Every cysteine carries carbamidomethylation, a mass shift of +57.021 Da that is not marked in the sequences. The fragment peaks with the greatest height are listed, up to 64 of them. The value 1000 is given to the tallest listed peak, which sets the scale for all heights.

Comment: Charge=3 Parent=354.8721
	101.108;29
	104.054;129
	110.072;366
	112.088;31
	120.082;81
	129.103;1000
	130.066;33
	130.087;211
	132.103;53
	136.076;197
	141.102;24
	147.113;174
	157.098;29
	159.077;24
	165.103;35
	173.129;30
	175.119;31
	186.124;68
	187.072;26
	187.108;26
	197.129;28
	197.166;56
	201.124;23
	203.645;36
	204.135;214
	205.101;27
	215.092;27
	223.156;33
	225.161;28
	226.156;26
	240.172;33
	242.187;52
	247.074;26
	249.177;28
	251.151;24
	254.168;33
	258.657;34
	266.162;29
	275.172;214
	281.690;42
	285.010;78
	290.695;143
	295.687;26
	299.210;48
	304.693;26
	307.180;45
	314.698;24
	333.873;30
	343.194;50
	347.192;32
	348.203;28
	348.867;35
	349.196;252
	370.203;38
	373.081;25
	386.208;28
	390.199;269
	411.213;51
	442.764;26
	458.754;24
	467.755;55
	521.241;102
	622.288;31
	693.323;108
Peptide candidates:
* KLKATMDAGK [almost certain, 99%]
Modifications: none; Theoretical neutral mass: 1061.5903 Da; Mass error: +3.9 ppm; Intensity explained: 60%; Bond coverage: 9 of 9; Neutral mass: 1061.594 Da; Residues whose order the peaks leave open: none
Fragment assignments:
101.108 → a1
104.054 → imm. M
129.103 → y1-H2O
130.087 → y1-NH3
147.113 → y1
186.124 → y2-H2O
187.108 → y2-NH3
204.135 → y2
225.161 → b2-NH3
242.187 → b2
275.172 → y3
348.867 → precursor-H2O+++
349.196 → precursor-NH3+++
386.208 → b7-NH3++
390.199 → y4
411.213 → y8++
458.754 → b9++
467.755 → y9++
521.241 → y5
622.288 → y6
693.323 → y7

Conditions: Species sampled: Homo sapiens. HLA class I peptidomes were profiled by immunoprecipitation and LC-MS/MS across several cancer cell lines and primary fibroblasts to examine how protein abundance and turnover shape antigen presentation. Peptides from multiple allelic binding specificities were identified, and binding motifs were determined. Experimental condition: material: cells; extract: HLA class I bound peptides (immunoprecipitation); method: Q Exactive. Fragmentation was carried out by HCD.